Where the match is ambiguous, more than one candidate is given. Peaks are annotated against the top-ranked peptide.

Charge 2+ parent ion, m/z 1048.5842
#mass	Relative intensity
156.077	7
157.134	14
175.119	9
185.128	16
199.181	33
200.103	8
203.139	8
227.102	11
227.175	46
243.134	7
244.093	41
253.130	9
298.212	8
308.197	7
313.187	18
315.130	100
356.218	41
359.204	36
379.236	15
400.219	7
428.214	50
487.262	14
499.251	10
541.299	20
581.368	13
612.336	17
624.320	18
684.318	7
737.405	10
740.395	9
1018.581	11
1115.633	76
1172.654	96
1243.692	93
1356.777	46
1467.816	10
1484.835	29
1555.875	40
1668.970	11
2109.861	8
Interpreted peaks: internal-AL-CO = 157.13, y1 = 175.12, internal-AL = 185.13, internal-LL-CO = 199.18, internal-QA = 200.10, internal-LL = 227.18, b2 = 244.09, internal-ALL = 298.21, internal-QAL = 313.19, b3 = 315.13, y3 = 359.20, internal-PPAL = 379.24, a4 = 400.22, b4 = 428.21, y4 = 487.26, b5 = 541.30, b6 = 612.34, y5 = 624.32, y6 = 737.41, b7 = 740.40, y9 = 1018.58, y10 = 1115.63, y11 = 1172.65, y12 = 1243.69, y13 = 1356.78, y14-NH3 = 1467.82, y14 = 1484.84, y15 = 1555.88, y16 = 1668.97
Peptide call: DQALLAQLAGPPALLHQPSR [near certain]
Modified residues: none | Theoretical neutral mass: 2095.1538 Da | Error: +0.0 ppm | Matched intensity: 87% | Bonds covered: 15 of 19 | Measured neutral mass: 2095.154 Da

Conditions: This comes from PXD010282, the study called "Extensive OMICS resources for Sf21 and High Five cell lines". Species listed for the study: Spodoptera frugiperda and Trichoplusia ni. Sample details: strain: Sf21; material: cells; extract: tryptic peptides, high pH reversed-phase prefractionated; method: MaxQuant Andromeda peak list, HCD FTMS. Digested with trypsin. Where isotope peaks gave a fragment's charge, it was converted to its singly charged m/z.